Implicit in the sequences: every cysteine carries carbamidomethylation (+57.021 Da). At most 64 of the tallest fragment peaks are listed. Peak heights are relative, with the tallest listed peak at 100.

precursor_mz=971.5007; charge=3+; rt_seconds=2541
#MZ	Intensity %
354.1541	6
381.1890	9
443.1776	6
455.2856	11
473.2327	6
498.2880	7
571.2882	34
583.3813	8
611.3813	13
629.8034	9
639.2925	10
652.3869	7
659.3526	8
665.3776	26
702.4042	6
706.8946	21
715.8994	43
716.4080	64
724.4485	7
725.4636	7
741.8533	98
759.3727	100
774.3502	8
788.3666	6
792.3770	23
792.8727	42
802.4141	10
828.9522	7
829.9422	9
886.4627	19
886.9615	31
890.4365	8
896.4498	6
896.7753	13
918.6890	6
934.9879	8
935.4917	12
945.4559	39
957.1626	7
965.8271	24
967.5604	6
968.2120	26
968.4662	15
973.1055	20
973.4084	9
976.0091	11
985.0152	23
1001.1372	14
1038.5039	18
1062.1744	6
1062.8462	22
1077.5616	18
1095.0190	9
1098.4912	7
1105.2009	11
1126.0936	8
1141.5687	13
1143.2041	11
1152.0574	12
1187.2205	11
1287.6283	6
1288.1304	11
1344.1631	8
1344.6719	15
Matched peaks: 759.37: y6, 945.46: y7 +W, 473.23: y7++, 1141.57: y9 +PV, 571.29: y9++, 741.85: y12++ +PED, 792.38: y13++ +T, 890.44: y15++ +PV, 1095.02: y19++, 455.29: b4, 611.38: b6 +GV, 724.45: b7 +I, 665.38: b13++, 715.90: b14++ +T, 828.95: b16++ +PE, 886.46: b17++ +D, 934.99: b18++ +P, 1077.56: b20++ +VW, 1126.09: b21++ +P, 706.89: b14-H2O++, 976.01: b19-NH3++, 583.38: a6, 965.83: prec-NH3+++, 443.18: TPED internal, 639.29: PVTPED internal, 792.87: y13++ isotope, 886.96: b17++ isotope, 935.49: b18++ isotope
Possible identities:
  IILDGVINHTGPVTPEDPVWPSDWVR, probability 90%
Molecular formula: C134H202N34O39
Calculated mass: 2911.4868 Da
Explained intensity: 60%
Bonds covered: 12 of 25
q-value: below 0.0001
Measured neutral mass: 2911.480 Da
Order taken from the database: I1-D4, G5-V6, N8-G11, P12-V13, P15-E16, S22-R26

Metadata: The sample comes from Flavobacterium sp. F52. Recorded for this sample: strain: DSM2064 (UW101); material: whole cells; medium: minimal A medium with glucose. Enzyme used for proteolysis: trypsin. For these measurements the instrument was Orbitrap Fusion.